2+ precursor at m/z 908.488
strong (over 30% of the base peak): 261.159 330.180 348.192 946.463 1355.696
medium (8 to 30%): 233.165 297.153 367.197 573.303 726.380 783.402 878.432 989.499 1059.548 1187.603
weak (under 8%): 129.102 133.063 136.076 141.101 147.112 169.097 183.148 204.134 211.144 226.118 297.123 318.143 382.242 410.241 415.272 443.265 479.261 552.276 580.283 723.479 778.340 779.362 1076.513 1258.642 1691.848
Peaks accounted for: {"y1 +K": 147.112, "y2 +G": 204.134, "y3 +Y": 367.197, "y6 +PYV": 726.380, "y7 +G": 783.402, "y8 +Y": 946.463, "y9 +I": 1059.548, "y11 +GA": 1187.603, "y12 +A": 1258.642, "y13 +P": 1355.696, "b2 +LF": 261.159, "b3 +S": 348.192, "y1-H2O": 129.102, "b3-H2O": 330.180, "b4-H2O": 443.265, "a2": 233.165, "PA-CO internal": 141.101, "PA internal": 169.097, "LP-CO internal": 183.148, "LP internal": 211.144, "PAG internal": 226.118, "PAGA internal": 297.153, "YGP internal": 318.143, "PAGAI internal": 410.241, "PAGAIY internal": 573.303, "imm Y": 136.076}
First choice: LFSLPAGAIYGPYVYGK
Confidence: almost certain
Modifications: none; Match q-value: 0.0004; Protein's organism: Flavobacterium johnsoniae; Order not fixed by the main ion series: L1-F2, G7-A8, P12-V14

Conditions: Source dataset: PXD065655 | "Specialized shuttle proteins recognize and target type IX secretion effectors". organism=Flavobacterium johnsoniae. The sample: strain: CJ1827 (streptomycin-resistant derivative of ATCC 17061); material: cell lysate; medium: Casitone Yeast Extract (CYE); extract: anti-GFP co-immunoprecipitation after DSSO cross-linking. Proteins were proteolysed with trypsin. The measurements were made on Q Exactive Plus. The software merged each recognised isotope cluster into one peak at charge 1.